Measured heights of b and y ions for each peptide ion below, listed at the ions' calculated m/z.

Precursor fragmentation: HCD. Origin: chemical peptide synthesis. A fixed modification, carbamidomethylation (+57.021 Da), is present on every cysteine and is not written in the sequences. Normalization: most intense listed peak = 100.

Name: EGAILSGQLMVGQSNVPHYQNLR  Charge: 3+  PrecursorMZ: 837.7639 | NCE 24
1) Peak: 175.119 / 5 [y1+]
2) Peak: 187.071 / 4 [b2+]
3) Peak: 258.108 / 33 [b3+]
4) Peak: 288.203 / 1 [y2+]
5) Peak: 371.193 / 31 [b4+]
6) Peak: 402.246 / 2 [y3+]
7) Peak: 464.243 / 10 [y7++]
8) Peak: 484.277 / 12 [b5+]
9) Peak: 513.778 / 2 [y8++]
10) Peak: 530.305 / 4 [y4+]
11) Peak: 570.799 / 1 [y9++]
12) Peak: 571.309 / 5 [b6+]
13) Peak: 614.315 / 5 [y10++]
14) Peak: 628.330 / 2 [b7+]
15) Peak: 678.344 / 3 [y11++]
16) Peak: 693.368 / 4 [y5+]
17) Peak: 706.855 / 30 [y12++]
18) Peak: 756.389 / 26 [b8+]
19) Peak: 821.910 / 33 [y14++]
20) Peak: 830.427 / 3 [y6+]
21) Peak: 869.473 / 5 [b9+]
22) Peak: 878.452 / 22 [y15++]
23) Peak: 927.480 / 46 [y7+]
24) Peak: 942.481 / 10 [y16++]
25) Peak: 970.992 / 50 [y17++]
26) Peak: 1000.513 / 2 [b10+]
27) Peak: 1014.508 / 100 [y18++]
28) Peak: 1026.548 / 3 [y8+]
29) Peak: 1071.050 / 64 [y19++]
30) Peak: 1099.582 / 4 [b11+]
31) Peak: 1127.592 / 9 [y20++]
32) Peak: 1140.591 / 2 [y9+]
33) Peak: 1163.110 / 3 [y21++]
34) Peak: 1227.623 / 4 [y10+]
35) Peak: 1412.703 / 8 [y12+]
36) Peak: 1511.771 / 3 [y13+]
37) Peak: 1642.812 / 1 [y14+]

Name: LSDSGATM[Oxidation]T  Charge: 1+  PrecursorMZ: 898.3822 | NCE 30
1) Peak: 201.123 / 4 [b2+]
2) Peak: 267.101 / 54 [y2+]
3) Peak: 316.150 / 9 [b3+]
4) Peak: 368.149 / 100 [y3+]
5) Peak: 403.182 / 11 [b4+]
6) Peak: 439.186 / 11 [y4+]
7) Peak: 460.204 / 12 [b5+]
8) Peak: 496.207 / 15 [y5+]
9) Peak: 531.241 / 25 [b6+]
10) Peak: 583.239 / 12 [y6+]
11) Peak: 632.289 / 29 [b7+]
12) Peak: 698.266 / 7 [y7+]

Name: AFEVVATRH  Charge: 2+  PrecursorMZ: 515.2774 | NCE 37
1) Peak: 156.077 / 15 [y1+]
2) Peak: 219.113 / 86 [b2+]
3) Peak: 242.635 / 2 [y4++]
4) Peak: 292.169 / 5 [y5++]
5) Peak: 312.178 / 5 [y2+]
6) Peak: 341.703 / 3 [y6++]
7) Peak: 348.155 / 52 [b3+]
8) Peak: 406.225 / 3 [y7++]
9) Peak: 413.226 / 18 [y3+]
10) Peak: 447.224 / 9 [b4+]
11) Peak: 479.759 / 3 [y8++]
12) Peak: 484.263 / 69 [y4+]
13) Peak: 583.331 / 100 [y5+]
14) Peak: 682.399 / 57 [y6+]
15) Peak: 811.442 / 48 [y7+]
16) Peak: 874.478 / 3 [b8+]
17) Peak: 958.510 / 2 [y8+]

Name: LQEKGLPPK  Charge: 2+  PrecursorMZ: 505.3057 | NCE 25
1) Peak: 147.113 / 8 [y1+]
2) Peak: 242.150 / 42 [b2+]
3) Peak: 244.166 / 32 [y2+]
4) Peak: 341.218 / 100 [y3+]
5) Peak: 371.193 / 12 [b3+]
6) Peak: 383.727 / 14 [b7++]
7) Peak: 384.734 / 3 [y7++]
8) Peak: 432.253 / 7 [b8++]
9) Peak: 448.764 / 28 [y8++]
10) Peak: 454.302 / 2 [y4+]
11) Peak: 499.287 / 4 [b4+]
12) Peak: 511.324 / 16 [y5+]
13) Peak: 556.309 / 4 [b5+]
14) Peak: 639.419 / 16 [y6+]
15) Peak: 669.393 / 71 [b6+]
16) Peak: 766.446 / 25 [b7+]
17) Peak: 768.461 / 76 [y7+]
18) Peak: 863.499 / 2 [b8+]
19) Peak: 896.520 / 6 [y8+]

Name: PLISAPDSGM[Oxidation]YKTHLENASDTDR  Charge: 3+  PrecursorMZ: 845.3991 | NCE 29
1) Peak: 175.119 / 10 [y1+]
2) Peak: 211.144 / 63 [b2+]
3) Peak: 324.228 / 22 [b3+]
4) Peak: 391.194 / 10 [y3+]
5) Peak: 411.260 / 6 [b4+]
6) Peak: 482.297 / 10 [b5+]
7) Peak: 593.253 / 4 [y5+]
8) Peak: 664.290 / 4 [y6+]
9) Peak: 778.333 / 8 [y7+]
10) Peak: 877.394 / 4 [y15++]
11) Peak: 907.375 / 8 [y8+]
12) Peak: 920.910 / 20 [y16++]
13) Peak: 935.954 / 2 [b17++]
14) Peak: 978.424 / 4 [y17++]
15) Peak: 985.466 / 2 [b10+]
16) Peak: 1020.459 / 8 [y9+]
17) Peak: 1026.950 / 100 [y18++]
18) Peak: 1062.469 / 24 [y19++]
19) Peak: 1105.985 / 49 [y20++]
20) Peak: 1157.518 / 8 [y10+]
21) Peak: 1162.527 / 31 [y21++]
22) Peak: 1219.069 / 6 [y22++]
23) Peak: 1258.566 / 10 [y11+]

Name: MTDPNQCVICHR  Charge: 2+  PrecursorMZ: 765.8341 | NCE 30
1) Peak: 175.119 / 18 [y1+]
2) Peak: 233.095 / 3 [b2+]
3) Peak: 312.178 / 15 [y2+]
4) Peak: 348.122 / 10 [b3+]
5) Peak: 472.209 / 37 [y3+]
6) Peak: 543.750 / 11 [y8++]
7) Peak: 585.293 / 26 [y4+]
8) Peak: 592.277 / 100 [y9++]
9) Peak: 649.790 / 13 [y10++]
10) Peak: 684.361 / 18 [y5+]
11) Peak: 687.277 / 3 [b6+]
12) Peak: 700.314 / 4 [y11++]
13) Peak: 844.392 / 35 [y6+]
14) Peak: 972.450 / 22 [y7+]
15) Peak: 1086.493 / 5 [y8+]
16) Peak: 1183.546 / 24 [y9+]
17) Peak: 1298.573 / 4 [y10+]

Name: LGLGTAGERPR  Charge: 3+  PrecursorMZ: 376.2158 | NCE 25
1) Peak: 171.113 / 6 [b2+]
2) Peak: 272.172 / 2 [y2+]
3) Peak: 343.191 / 1 [y6++]
4) Peak: 393.714 / 3 [y7++]
5) Peak: 422.225 / 38 [y8++]
6) Peak: 428.273 / 1 [y3+]
7) Peak: 478.767 / 33 [y9++]
8) Peak: 507.278 / 100 [y10++]

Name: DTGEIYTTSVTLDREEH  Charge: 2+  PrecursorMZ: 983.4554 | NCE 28
1) Peak: 156.077 / 38 [y1+]
2) Peak: 217.082 / 14 [b2+]
3) Peak: 274.103 / 7 [b3+]
4) Peak: 285.119 / 7 [y2+]
5) Peak: 403.146 / 100 [b4+]
6) Peak: 516.230 / 43 [b5+]
7) Peak: 570.263 / 24 [y4+]
8) Peak: 593.789 / 2 [y10++]
9) Peak: 644.312 / 10 [y11++]
10) Peak: 679.293 / 17 [b6+]
11) Peak: 685.290 / 17 [y5+]
12) Peak: 725.844 / 31 [y12++]
13) Peak: 780.341 / 12 [b7+]
14) Peak: 782.386 / 29 [y13++]
15) Peak: 798.374 / 19 [y6+]
16) Peak: 846.907 / 5 [y14++]
17) Peak: 875.418 / 19 [y15++]
18) Peak: 881.389 / 5 [b8+]
19) Peak: 899.422 / 55 [y7+]
20) Peak: 925.942 / 19 [y16++]
21) Peak: 998.490 / 24 [y8+]
22) Peak: 1085.522 / 52 [y9+]
23) Peak: 1168.537 / 5 [b11+]
24) Peak: 1186.570 / 55 [y10+]
25) Peak: 1287.618 / 76 [y11+]
26) Peak: 1450.681 / 74 [y12+]
27) Peak: 1563.765 / 14 [y13+]
28) Peak: 1681.792 / 2 [b15+]
29) Peak: 1810.834 / 10 [b16+]

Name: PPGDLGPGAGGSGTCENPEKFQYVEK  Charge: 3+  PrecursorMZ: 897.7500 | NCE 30
1) Peak: 147.113 / 58 [y1+]
2) Peak: 276.155 / 75 [y2+]
3) Peak: 367.161 / 83 [b4+]
4) Peak: 375.224 / 50 [y3+]
5) Peak: 471.258 / 17 [y7++]
6) Peak: 480.245 / 42 [b5+]
7) Peak: 537.267 / 42 [b6+]
8) Peak: 538.287 / 75 [y4+]
9) Peak: 584.306 / 83 [y9++]
10) Peak: 641.327 / 42 [y10++]
11) Peak: 666.346 / 42 [y5+]
12) Peak: 691.341 / 25 [b8+]
13) Peak: 762.378 / 67 [b9+]
14) Peak: 785.864 / 17 [y12++]
15) Peak: 813.414 / 67 [y6+]
16) Peak: 819.400 / 25 [b10+]
17) Peak: 876.421 / 42 [b11+]
18) Peak: 908.415 / 8 [y15++]
19) Peak: 941.509 / 33 [y7+]
20) Peak: 963.453 / 33 [b12+]
21) Peak: 965.436 / 25 [y17++]
22) Peak: 1013.452 / 17 [b21++]
23) Peak: 1020.474 / 25 [b13+]
24) Peak: 1070.552 / 17 [y8+]
25) Peak: 1077.481 / 42 [b22++]
26) Peak: 1077.992 / 83 [y20++]
27) Peak: 1106.502 / 33 [y21++]
28) Peak: 1121.522 / 33 [b14+]
29) Peak: 1159.013 / 17 [b23++]
30) Peak: 1163.044 / 17 [y22++]
31) Peak: 1167.604 / 100 [y9+]
32) Peak: 1410.595 / 33 [b16+]
33) Peak: 1524.638 / 42 [b17+]

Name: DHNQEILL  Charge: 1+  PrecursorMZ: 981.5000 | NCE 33
1) Peak: 253.093 / 61 [b2+]
2) Peak: 367.136 / 37 [b3+]
3) Peak: 495.195 / 35 [b4+]
4) Peak: 624.237 / 100 [b5+]
5) Peak: 737.321 / 65 [b6+]
6) Peak: 850.405 / 26 [b7+]

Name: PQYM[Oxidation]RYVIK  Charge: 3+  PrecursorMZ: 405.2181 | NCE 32
1) Peak: 147.113 / 100 [y1+]
2) Peak: 226.119 / 54 [b2+]
3) Peak: 260.197 / 36 [y2+]
4) Peak: 339.719 / 2 [y5++]
5) Peak: 346.663 / 29 [b5++]
6) Peak: 359.265 / 4 [y3+]
7) Peak: 389.182 / 7 [b3+]
8) Peak: 413.236 / 2 [y6++]
9) Peak: 428.195 / 55 [b6++]
10) Peak: 477.729 / 23 [b7++]
11) Peak: 494.768 / 18 [y7++]
12) Peak: 522.329 / 4 [y4+]
13) Peak: 534.271 / 1 [b8++]
14) Peak: 536.217 / 1 [b4+]
15) Peak: 558.797 / 12 [y8++]
16) Peak: 678.430 / 3 [y5+]
17) Peak: 692.318 / 3 [b5+]
18) Peak: 825.465 / 2 [y6+]
19) Peak: 855.382 / 6 [b6+]
20) Peak: 954.450 / 8 [b7+]
21) Peak: 988.528 / 2 [y7+]

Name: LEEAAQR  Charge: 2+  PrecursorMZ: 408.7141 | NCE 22
1) Peak: 175.119 / 4 [y1+]
2) Peak: 243.134 / 53 [b2+]
3) Peak: 303.178 / 3 [y2+]
4) Peak: 352.172 / 2 [y6++]
5) Peak: 372.177 / 7 [b3+]
6) Peak: 374.215 / 11 [y3+]
7) Peak: 443.214 / 2 [b4+]
8) Peak: 445.252 / 20 [y4+]
9) Peak: 574.294 / 100 [y5+]
10) Peak: 703.337 / 26 [y6+]

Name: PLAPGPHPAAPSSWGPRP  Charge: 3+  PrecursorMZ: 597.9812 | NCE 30
1) Peak: 116.071 / 1 [y1+]
2) Peak: 211.144 / 43 [b2+]
3) Peak: 282.181 / 25 [b3+]
4) Peak: 335.687 / 10 [b7++]
5) Peak: 369.224 / 2 [y3+]
6) Peak: 419.732 / 7 [b9++]
7) Peak: 426.246 / 5 [y4+]
8) Peak: 436.255 / 2 [b5+]
9) Peak: 442.225 / 7 [y8++]
10) Peak: 455.251 / 8 [b10++]
11) Peak: 477.743 / 2 [y9++]
12) Peak: 533.308 / 3 [b6+]
13) Peak: 561.788 / 13 [y11++]
14) Peak: 612.325 / 3 [y5+]
15) Peak: 630.318 / 2 [y12++]
16) Peak: 670.367 / 12 [b7+]
17) Peak: 678.844 / 3 [y13++]
18) Peak: 699.357 / 6 [y6+]
19) Peak: 707.355 / 12 [y14++]
20) Peak: 755.881 / 100 [y15++]
21) Peak: 786.389 / 4 [y7+]
22) Peak: 791.400 / 88 [y16++]
23) Peak: 847.942 / 27 [y17++]
24) Peak: 883.442 / 27 [y8+]
25) Peak: 909.494 / 3 [b10+]
26) Peak: 954.479 / 8 [y9+]
27) Peak: 1025.516 / 4 [y10+]
28) Peak: 1122.569 / 24 [y11+]

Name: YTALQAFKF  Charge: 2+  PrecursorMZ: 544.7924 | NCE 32
1) Peak: 166.086 / 28 [y1+]
2) Peak: 265.118 / 39 [b2+]
3) Peak: 294.181 / 63 [y2+]
4) Peak: 336.155 / 15 [b3+]
5) Peak: 441.250 / 30 [y3+]
6) Peak: 449.239 / 5 [b4+]
7) Peak: 512.287 / 36 [y4+]
8) Peak: 640.345 / 26 [y5+]
9) Peak: 753.429 / 32 [y6+]
10) Peak: 824.466 / 100 [y7+]
11) Peak: 923.499 / 4 [b8+]
12) Peak: 925.514 / 56 [y8+]